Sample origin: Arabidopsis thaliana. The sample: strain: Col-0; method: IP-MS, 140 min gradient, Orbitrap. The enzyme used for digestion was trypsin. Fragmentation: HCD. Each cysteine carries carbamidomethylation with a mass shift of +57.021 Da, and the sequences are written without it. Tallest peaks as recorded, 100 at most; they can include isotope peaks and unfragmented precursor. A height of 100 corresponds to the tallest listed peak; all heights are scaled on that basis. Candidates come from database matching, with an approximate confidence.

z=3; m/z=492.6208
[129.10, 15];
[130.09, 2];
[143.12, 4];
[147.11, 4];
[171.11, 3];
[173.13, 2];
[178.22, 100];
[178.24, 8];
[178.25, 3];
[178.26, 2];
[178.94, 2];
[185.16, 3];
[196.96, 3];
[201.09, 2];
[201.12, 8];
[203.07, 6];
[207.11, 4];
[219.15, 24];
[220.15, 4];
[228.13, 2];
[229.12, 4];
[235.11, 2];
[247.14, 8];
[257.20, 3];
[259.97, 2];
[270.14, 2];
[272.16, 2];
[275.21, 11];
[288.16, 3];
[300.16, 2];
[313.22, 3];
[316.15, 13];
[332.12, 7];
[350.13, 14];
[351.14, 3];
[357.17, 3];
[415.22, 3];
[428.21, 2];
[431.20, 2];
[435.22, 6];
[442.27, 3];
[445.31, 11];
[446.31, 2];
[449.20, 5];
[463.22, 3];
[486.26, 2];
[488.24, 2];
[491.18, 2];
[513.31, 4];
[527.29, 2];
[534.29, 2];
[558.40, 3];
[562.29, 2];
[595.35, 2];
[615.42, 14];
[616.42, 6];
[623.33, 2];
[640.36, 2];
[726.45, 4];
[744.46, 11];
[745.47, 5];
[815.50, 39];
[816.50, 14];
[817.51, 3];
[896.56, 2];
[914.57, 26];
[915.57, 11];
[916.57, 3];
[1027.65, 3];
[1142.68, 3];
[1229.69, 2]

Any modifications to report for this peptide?
The answer is no.

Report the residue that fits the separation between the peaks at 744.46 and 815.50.
A gap of 71.04 fits alanine (A), residue mass 71.04.

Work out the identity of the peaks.
m/z 129.10: y1-H2O
m/z 130.09: y1-NH3
m/z 147.11: y1
m/z 219.15: a2
m/z 220.15: a2 isotope
m/z 228.13: internal GLG
m/z 247.14: b2
m/z 257.20: y2-H2O
m/z 275.21: y2
m/z 300.16: internal VAE
m/z 316.15: internal SDI
m/z 332.12: internal FSD-H2O
m/z 350.13: internal FSD
m/z 351.14: internal FSD isotope
m/z 415.22: internal SDIV
m/z 445.31: y4
m/z 449.20: b4
m/z 463.22: internal FSDI
m/z 534.29: a5
m/z 558.40: y5
m/z 562.29: b5
m/z 615.42: y6
m/z 616.42: y6 isotope
m/z 726.45: y7-H2O
m/z 744.46: y7
m/z 745.47: y7 isotope
m/z 815.50: y8
m/z 816.50: y8 isotope
m/z 817.51: y8 2nd isotope
m/z 896.56: y9-H2O
m/z 914.57: y9
m/z 915.57: y9 isotope
m/z 916.57: y9 2nd isotope
m/z 1027.65: y10
m/z 1142.68: y11

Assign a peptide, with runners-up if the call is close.
VFSDIVAEGLGIKK (0.99)

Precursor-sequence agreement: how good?
m/z (calc) = 492.6205; error = +0.7 ppm.

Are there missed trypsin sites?
1 missed: after K13.

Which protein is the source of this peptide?
GDSL esterase/lipase EXL4 (EXL4, Q0WUV7), residues 74 to 87 (other genes whose proteins hold it: 1).

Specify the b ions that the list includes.
b2, b4 and b5.